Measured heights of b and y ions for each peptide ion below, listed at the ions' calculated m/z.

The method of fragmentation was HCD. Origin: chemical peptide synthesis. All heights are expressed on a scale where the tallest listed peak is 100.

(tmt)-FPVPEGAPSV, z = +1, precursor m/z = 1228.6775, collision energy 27
302.171 11 y3
373.208 1 y4
377.239 36 b1
430.230 1 y5
474.291 8 b2
573.360 100 b3
656.325 56 y7
670.413 1 b4
755.393 1 y8
799.455 23 b5
852.446 45 y9
856.477 14 b6
927.514 69 b7
1024.567 2 b8
1111.599 4 b9

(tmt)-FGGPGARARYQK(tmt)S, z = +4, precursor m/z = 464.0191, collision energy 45
106.050 3 y1
367.216 4 b9 3+
377.239 22 b1
434.260 48 b2
436.751 6 b7 2+
454.932 4 y10 3+
472.269 4 b8 2+
491.282 100 b3
492.946 4 y12 3+
550.320 3 b9 2+
588.334 1 b4
591.366 6 y3
631.851 8 b10 2+
645.356 13 b5
695.881 8 b11 2+
716.393 4 b6
738.915 4 y12 2+
754.430 7 y4

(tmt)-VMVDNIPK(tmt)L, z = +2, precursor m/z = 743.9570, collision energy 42
329.239 64 b1
460.279 43 b2
489.360 9 y2
559.348 13 b3
586.413 100 y3
674.374 46 b4
678.410 1 b8 2+
699.497 6 y4
788.417 47 b5
813.540 6 y5
901.501 11 b6
928.567 3 y6
1027.635 2 y7
1158.675 2 y8

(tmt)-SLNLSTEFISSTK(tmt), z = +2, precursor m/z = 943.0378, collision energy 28
317.202 46 b1
376.276 58 y1
430.286 51 b2
477.323 32 y2
544.329 59 b3
564.355 40 y3
651.387 100 y4
657.413 70 b4
744.445 39 b5
764.472 34 y5
845.493 19 b6
911.540 51 y6
974.536 48 b7
1040.583 22 y7
1121.604 33 b8
1141.630 28 y8
1228.662 50 y9
1234.688 43 b9
1408.752 5 b11
1455.789 20 y11
1509.800 5 b12

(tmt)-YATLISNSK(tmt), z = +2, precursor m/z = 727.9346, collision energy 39
376.276 26 y1
393.234 82 b1
463.308 23 y2
464.271 68 b2
565.318 100 b3
577.351 13 y3
664.383 37 y4
678.402 49 b4
777.467 16 y5
791.486 16 b5
878.518 6 b6
890.551 6 y6
991.599 5 y7
992.561 5 b7
1062.636 6 y8